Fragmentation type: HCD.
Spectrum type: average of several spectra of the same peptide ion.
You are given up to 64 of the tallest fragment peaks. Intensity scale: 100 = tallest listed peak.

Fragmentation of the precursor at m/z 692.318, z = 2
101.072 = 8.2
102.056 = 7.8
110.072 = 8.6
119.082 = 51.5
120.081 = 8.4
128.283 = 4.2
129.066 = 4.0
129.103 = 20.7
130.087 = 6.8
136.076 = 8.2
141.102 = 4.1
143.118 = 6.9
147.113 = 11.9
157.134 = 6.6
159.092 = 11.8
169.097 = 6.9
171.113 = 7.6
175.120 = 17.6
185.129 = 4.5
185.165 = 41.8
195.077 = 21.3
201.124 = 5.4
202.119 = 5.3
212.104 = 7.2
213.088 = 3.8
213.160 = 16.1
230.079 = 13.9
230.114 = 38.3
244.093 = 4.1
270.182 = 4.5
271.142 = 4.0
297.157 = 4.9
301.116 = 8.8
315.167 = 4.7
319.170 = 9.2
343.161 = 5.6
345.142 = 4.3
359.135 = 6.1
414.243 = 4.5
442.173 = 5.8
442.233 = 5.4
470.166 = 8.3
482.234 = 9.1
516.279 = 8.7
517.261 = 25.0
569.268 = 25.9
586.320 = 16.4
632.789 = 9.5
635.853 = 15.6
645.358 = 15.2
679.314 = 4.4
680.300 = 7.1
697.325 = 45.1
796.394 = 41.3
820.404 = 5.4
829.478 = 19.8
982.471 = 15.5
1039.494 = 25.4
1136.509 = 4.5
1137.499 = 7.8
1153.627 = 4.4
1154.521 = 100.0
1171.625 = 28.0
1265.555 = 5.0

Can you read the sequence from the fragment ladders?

The precursor is at m/z 692.318, its charge is 2+, and its neutral mass is 1382.621 Da.

With water plus a proton (19.018) as the starting point, the y ladder from the C-terminus reads:
y1 175.120: +156.102 = R
y3 319.170: +144.050 = a gap, perhaps G + S
y4 482.234: +163.064 = Y
y5 569.268: +87.034 = S
y6 697.325: +128.057 = Q
y7 796.394: +99.069 = V
y8 982.471: +186.077 = W
y9 1039.494: +57.023 = G
y10 1154.521: +115.027 = a gap consistent with D
From the final y ion to the whole peptide (MH+): 229.11 = a gap, perhaps Q + T

b-ion ladder, read starting at the N-terminus, from a single proton (1.007):
b2 230.114: +229.107 = a gap, perhaps Q + T
b3 345.142: +115.028 = a gap consistent with D

Partial sequence: {229.107}{115.028}GWVQSY{144.050}R.

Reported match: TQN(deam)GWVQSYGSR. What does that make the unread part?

- TQ: calculated 229.106, observed 229.107
- N(deam): calculated 115.027, observed 115.028
- GS: calculated 144.053, observed 144.050
The whole peptide comes to 1382.621 Da, against 1382.621 measured.

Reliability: very strong, 99%
Fragment assignments:
101.07	Imm-Q
136.08	Imm-Y
159.09	Imm-W
175.12	y1
202.12	a2
212.10	b2-H2O
213.09	b2-NH3
230.11	b2
244.09	internal-QN(deam)
297.16	internal-VQS-H2O
301.12	internal-QN(deam)G
315.17	internal-VQS
319.17	y3
345.14	b3
359.14	internal-N(deam)GW
482.23	y4
569.27	y5
632.79	y11-H2O 2+
679.31	y6-H2O
680.30	y6-NH3
697.33	y6
796.39	y7
982.47	y8
1039.49	y9
1136.51	y10-H2O
1137.50	y10-NH3
1154.52	y10
1265.56	y11-NH3